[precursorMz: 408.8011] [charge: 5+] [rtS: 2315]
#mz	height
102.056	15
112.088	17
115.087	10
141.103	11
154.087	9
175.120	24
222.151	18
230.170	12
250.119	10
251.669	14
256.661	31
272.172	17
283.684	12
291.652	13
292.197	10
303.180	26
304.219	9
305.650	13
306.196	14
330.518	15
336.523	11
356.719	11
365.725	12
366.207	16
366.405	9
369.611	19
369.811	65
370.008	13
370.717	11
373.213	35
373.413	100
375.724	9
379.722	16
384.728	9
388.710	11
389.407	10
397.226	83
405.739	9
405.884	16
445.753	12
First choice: (tmt)-GRS(ph)VEQS(ph)PPRERPR
Confidence in the match: 99%
Modified residues: a TMT 6/10/11-plex tag on the N-terminus, phosphorylation on S3 and phosphorylation on S7
Mass error: +1.2 ppm
Share of listed intensity explained: 39%
Bonds covered: 6 of 13
Protein match: Dapper homolog 3 (Dact3, Q0PHV7)
Protein positions: 368-381
Order not shown by the fragments: G1-R2, V4-S7, P9-R12
Ions assigned: 175.120 = y1, 272.172 = y2, 405.739 = y6++, 303.180 = y7+++, 222.151 = b2++, 305.650 = b3++, 397.226 = y6-NH3++, 445.753 = y7-NH3++, 256.661 = b3-H3PO4++, 306.196 = b4-H3PO4++, 370.717 = b5-H3PO4++, 102.056 = Imm-E, 112.088 = Imm-R-NH3, 230.170 = intact tag

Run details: Sample: Mus musculus. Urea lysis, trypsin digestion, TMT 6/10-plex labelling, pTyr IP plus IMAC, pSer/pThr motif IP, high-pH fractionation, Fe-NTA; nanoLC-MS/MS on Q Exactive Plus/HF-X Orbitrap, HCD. Recorded for this sample: method: TMT labelled, phosphopeptide enrichment, LC-MS/MS. Proteins were digested with trypsin. Fragmentation used: HCD.